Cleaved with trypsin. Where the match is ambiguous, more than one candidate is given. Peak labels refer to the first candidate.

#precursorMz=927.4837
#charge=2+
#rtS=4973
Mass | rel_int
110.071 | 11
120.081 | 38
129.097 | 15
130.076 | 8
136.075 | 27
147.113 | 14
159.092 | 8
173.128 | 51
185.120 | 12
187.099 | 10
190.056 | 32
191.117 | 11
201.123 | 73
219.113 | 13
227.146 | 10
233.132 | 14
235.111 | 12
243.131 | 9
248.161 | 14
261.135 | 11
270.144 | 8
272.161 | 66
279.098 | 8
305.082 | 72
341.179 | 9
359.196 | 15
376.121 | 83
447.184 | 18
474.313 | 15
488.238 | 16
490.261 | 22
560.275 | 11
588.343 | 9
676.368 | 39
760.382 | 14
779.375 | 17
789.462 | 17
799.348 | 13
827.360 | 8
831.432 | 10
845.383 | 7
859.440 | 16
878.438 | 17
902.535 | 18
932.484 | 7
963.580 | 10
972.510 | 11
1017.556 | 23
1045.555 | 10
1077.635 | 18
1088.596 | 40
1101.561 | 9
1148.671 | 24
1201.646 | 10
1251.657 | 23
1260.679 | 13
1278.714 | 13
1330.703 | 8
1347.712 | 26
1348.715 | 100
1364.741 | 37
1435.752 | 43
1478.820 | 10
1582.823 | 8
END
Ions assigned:
Imm-F: 120.081
Imm-Y: 136.075
y1: 147.113
Imm-W: 159.092
a2: 173.128
internal AF-CO: 191.117
b2: 201.123
internal AF: 219.113
y2: 248.161
b3: 272.161
y3-H2O: 359.196
internal PYAD: 447.184
internal PYADL: 560.275
y5: 676.368
y6: 789.462
y7: 902.535
y8: 1017.556
y9: 1088.596
y10: 1251.657
y11-H2O: 1330.703
y11: 1348.715
y12: 1435.752
y13: 1582.823
Likeliest peptide: SLAFSPYADLLWLETK (prob. 0.99)
Modifications: none | Formula: C89H132N18O25 | Monoisotopic mass: 1852.9611 Da | Error: -4.5 ppm | Measured neutral mass: 1852.953 Da | Residues whose order the peaks leave open: S1-L2, W12-E14